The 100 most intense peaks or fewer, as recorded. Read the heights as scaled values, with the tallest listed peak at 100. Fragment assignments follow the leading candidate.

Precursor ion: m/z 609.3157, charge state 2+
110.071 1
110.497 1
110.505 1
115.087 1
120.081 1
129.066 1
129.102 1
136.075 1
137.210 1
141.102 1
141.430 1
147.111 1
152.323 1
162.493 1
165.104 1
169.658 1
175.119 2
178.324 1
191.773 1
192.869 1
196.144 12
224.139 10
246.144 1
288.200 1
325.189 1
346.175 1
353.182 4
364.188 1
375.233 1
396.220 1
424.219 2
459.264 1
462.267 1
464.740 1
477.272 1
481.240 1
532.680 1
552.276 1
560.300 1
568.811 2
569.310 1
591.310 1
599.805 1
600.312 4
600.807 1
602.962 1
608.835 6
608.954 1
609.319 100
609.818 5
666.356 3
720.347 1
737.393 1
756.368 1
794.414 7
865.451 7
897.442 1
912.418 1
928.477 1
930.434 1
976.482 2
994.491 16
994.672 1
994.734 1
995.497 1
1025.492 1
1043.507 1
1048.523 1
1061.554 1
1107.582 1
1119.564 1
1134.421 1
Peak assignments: nothing assigned
Candidate: unassigned
Neutral mass: 1216.617 Da

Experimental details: The study covers Yarrowia lipolytica and Rhodotorula toruloides. Conditions of this sample: strain: IFO0880; material: cells; method: label-free data-dependent acquisition, Orbitrap Fusion Lumos. Proteins were cut into peptides with trypsin. Fragmentation mode: HCD.